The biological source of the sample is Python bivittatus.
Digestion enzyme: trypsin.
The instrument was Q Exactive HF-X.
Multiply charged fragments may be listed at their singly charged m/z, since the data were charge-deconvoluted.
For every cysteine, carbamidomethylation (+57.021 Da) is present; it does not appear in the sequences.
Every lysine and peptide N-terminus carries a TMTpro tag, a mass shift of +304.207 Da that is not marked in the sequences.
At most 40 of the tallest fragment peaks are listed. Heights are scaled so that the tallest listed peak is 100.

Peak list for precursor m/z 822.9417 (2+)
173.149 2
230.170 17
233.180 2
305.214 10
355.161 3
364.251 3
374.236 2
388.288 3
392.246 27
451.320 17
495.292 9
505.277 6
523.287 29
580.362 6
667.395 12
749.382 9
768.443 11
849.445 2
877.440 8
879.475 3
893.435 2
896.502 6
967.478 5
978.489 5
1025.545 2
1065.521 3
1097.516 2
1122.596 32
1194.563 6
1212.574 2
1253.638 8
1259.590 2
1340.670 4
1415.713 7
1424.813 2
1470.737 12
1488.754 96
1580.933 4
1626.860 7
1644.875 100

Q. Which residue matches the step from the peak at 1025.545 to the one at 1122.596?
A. The residue mass of proline (P) is 97.053, which matches the gap of 97.051.

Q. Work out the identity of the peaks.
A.
mz,ion
451.320,y(1)
580.362,y(2)
667.395,y(3)
768.443,y(4)
896.502,y(5)
1025.545,y(6)
1122.596,y(7)
1253.638,y(8)
392.246,b(1)
523.287,b(2)
749.382,b(4)
877.440,b(5)
978.489,b(6)
1065.521,b(7)
1194.563,b(8)
879.475,y(5)-NH3
505.277,b(2)-H2O
364.251,a(1)
495.292,a(2)
849.445,a(5)
1644.875,precursor
355.161,int. PEQ
305.214,cleaved tag

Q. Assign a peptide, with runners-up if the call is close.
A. SMPEQTSEK (firm, 99%)

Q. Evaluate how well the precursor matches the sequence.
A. The calculated m/z equals 822.9416; accordingly, the error equals +0.2 ppm.

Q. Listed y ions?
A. y1, y2, y3, y4, y5, y6, y7 and y8.

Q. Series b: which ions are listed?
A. b1, b2, b4, b5, b6, b7 and b8.

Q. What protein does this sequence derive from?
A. Large ribosomal subunit protein eL30 (RPL30, A0A9F2R680), residues 107 to 115.